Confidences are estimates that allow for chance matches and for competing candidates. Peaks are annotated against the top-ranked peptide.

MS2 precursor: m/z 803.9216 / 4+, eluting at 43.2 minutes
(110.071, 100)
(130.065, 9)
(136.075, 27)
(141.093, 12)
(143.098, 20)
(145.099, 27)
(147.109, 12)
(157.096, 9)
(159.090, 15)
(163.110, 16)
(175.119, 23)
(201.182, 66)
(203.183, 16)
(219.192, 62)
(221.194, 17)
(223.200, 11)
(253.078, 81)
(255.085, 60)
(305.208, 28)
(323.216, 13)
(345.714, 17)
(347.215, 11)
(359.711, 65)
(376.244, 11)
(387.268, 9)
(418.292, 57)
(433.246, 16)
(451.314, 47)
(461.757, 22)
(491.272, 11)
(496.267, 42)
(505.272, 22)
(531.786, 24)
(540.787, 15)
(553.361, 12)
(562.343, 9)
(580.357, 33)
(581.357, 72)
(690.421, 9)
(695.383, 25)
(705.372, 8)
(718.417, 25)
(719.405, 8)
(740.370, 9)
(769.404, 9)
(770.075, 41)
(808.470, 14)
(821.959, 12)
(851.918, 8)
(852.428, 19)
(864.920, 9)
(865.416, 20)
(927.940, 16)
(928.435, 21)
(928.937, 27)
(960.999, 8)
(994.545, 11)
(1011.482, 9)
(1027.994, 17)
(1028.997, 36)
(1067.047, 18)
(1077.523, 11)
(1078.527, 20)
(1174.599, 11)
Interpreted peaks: y1 +K[+304.2054] = 451.314, y2 +E = 580.357, y3 +D = 695.383, y4 +L = 808.470, y5 +W = 994.545, y8^2 +K[+304.2054]SE = 821.959, y10^2 +YD = 960.999, y12^2 +PD = 1067.047, y15^2 +GSA = 1174.599, b1 +[+304.2054]-L = 418.292, b2 +Y = 581.357, b3 +H = 718.417, b3^2 = 359.711, b4^2 +F = 433.246, b5^2 +G = 461.757, b6^2 +S = 505.272, b7^2 +A = 540.787, b14^3 = 740.370, y2-18 = 562.343, b6-18^2 = 496.267, b7-18^2 = 531.786, a2 = 553.361, a3 = 690.421, Imm-H = 110.071, Imm-Y = 136.075, Imm-W = 159.090, cleaved tag = 305.208
Possible peptides: {"[+304.2054]-LYHFGSAPDYDK[+304.2054]SEWLDEK[+304.2054]": "99%"}
Theoretical neutral mass: 3211.6594 Da
Precursor mass error: -0.7 ppm
Bonds covered: 14 of 18
From protein: glutathione transferase (C7M84_021515, A0A3R7PVQ7)
Location: 32-50
Species: Penaeus vannamei
Neutral mass: 3211.657 Da
Residues whose order the peaks leave open: P8-D9, Y10-D11, K12-E14

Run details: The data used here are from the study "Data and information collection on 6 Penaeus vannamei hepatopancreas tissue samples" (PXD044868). Sample from Penaeus vannamei. Sample conditions: material: hepatopancreas; treatment: white spot syndrome virus infection; time: 12 h post infection. enzyme=trypsin. Tandem mass spectra were obtained on Q Exactive HF.